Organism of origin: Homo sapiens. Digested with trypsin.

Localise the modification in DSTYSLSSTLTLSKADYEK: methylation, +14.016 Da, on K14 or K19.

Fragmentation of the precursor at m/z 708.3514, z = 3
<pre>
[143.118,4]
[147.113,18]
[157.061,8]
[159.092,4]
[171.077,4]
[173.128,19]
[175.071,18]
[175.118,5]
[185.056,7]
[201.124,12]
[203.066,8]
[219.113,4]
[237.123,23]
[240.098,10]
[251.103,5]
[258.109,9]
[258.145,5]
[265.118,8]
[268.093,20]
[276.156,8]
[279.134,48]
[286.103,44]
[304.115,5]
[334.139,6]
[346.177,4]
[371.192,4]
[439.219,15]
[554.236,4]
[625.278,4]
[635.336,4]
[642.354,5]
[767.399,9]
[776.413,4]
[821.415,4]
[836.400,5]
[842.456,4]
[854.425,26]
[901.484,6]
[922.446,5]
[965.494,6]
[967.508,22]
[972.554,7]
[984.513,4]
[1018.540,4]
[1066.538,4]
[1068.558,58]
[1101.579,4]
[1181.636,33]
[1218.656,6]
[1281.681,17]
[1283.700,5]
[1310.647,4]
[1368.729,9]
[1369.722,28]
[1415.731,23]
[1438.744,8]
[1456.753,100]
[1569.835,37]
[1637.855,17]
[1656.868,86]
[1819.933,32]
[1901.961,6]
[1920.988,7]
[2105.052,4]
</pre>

The peptide is DSTYSLSSTLTLSK[Methyl]ADYEK, with the modification on K14. K14, not K19, is consistent with y1 at 147.113, y2 at 276.156 and y3 at 439.219.

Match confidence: 0.90
Assignments: y1 (147.113) | internal SL-CO (173.128) | a2 (175.071) | b2-H2O (185.056) | internal SL (201.124) | b2 (203.066) | internal TY-CO (237.123) | internal YS (251.103) | y2-H2O (258.145) | internal TY (265.118) | y2 (276.156) | b3-H2O (286.103) | b3 (304.115) | y3 (439.219) | y5 (625.278) | y6 (767.399) | y7 (854.425) | y8 (967.508) | y9 (1068.558) | y10 (1181.636) | y12 (1369.722) | y13-H2O (1438.744) | y13 (1456.753) | y14 (1569.835) | y15 (1656.868) | y16 (1819.933) | y17 (1920.988)